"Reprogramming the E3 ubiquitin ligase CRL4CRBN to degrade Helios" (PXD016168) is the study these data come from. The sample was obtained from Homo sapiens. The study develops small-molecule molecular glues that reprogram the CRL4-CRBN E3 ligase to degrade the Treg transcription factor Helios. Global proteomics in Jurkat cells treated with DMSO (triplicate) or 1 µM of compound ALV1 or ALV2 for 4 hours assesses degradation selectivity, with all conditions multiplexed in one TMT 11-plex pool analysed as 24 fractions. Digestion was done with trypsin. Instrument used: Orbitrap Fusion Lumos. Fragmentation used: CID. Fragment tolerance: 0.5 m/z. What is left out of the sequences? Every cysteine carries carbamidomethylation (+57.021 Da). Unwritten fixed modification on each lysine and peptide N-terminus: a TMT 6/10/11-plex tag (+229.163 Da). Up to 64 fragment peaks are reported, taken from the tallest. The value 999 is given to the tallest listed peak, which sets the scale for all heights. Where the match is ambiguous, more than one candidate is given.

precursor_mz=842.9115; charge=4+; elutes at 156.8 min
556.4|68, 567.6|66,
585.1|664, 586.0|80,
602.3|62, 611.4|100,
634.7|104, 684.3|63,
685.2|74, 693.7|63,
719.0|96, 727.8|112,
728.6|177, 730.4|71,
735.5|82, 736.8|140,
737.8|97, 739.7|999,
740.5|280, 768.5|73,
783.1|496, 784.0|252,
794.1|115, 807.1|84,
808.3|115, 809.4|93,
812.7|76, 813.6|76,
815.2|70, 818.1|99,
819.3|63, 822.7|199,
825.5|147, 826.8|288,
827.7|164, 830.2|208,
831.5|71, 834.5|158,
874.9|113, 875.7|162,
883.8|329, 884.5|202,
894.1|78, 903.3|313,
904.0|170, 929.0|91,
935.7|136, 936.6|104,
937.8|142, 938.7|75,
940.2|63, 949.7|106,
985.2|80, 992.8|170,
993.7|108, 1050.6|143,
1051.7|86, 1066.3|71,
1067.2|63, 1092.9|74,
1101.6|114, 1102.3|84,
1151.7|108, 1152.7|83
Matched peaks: 556.4: y7^2, 585.1: y8^2, 739.7: y11^2, 783.1: y12^2, 826.8: y13^2, 883.8: y14^2, 992.8: y16^2, 1066.3: y17^2, 735.5: b5, 822.7: b6, 935.7: b7, 1050.6: b8, 903.3: b15^2, 894.1: b15-18^2, 936.6: b7 isotope
Proposed peptide: LGSTFSLDTSM[Oxidation]SMNSSPLVGPECDHPK - 0.80 or LGSTFSLDTSMSM[Oxidation]NSSPLVGPECDHPK - 0.20
Protein match: E3 ubiquitin-protein ligase CBL (CBL, P22681)
Position in protein: 637-663
Taxon: Homo sapiens
Observed mass: 3367.617 Da